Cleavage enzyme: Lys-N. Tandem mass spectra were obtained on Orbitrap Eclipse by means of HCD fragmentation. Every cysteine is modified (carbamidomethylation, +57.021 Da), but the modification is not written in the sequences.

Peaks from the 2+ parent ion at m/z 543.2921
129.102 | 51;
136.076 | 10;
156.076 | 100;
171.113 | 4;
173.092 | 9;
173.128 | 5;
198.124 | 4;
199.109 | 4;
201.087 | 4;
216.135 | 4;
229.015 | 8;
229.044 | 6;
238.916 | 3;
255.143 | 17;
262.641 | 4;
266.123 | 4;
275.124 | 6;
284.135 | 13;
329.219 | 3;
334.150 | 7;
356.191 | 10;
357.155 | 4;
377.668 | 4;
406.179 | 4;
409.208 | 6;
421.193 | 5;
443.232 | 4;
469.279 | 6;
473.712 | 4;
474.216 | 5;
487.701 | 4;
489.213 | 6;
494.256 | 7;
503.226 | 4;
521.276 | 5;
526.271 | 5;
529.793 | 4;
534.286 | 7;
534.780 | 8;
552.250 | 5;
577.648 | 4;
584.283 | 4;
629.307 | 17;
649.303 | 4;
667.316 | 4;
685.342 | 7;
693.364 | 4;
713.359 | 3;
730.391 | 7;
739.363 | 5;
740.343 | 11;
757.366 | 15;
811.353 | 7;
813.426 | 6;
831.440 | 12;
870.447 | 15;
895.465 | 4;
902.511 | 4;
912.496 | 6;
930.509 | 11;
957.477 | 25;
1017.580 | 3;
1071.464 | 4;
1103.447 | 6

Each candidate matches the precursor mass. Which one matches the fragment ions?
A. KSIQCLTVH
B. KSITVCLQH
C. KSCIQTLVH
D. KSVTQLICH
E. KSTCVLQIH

A fits best. The b and y ion matches total 13 for A, 8 for B, 8 for C, 5 for D and 6 for E.

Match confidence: 99%
Ions assigned:
156.076,y1
957.477,y8
629.307,y5
255.143,y2
870.447,y7
757.366,y6
831.440,b7
740.343,y6-NH3
930.509,b8
356.191,y3
534.780,precursor-NH3++
534.286,precursor-H2O++
730.391,b6
912.496,b8-H2O
813.426,b7-H2O
469.279,y4
489.213,internal SIQC
739.363,y6-H2O
199.109,b2-NH3
902.511,a8
216.135,b2
198.124,b2-H2O
503.226,internal QCLT
713.359,b6-NH3
329.219,b3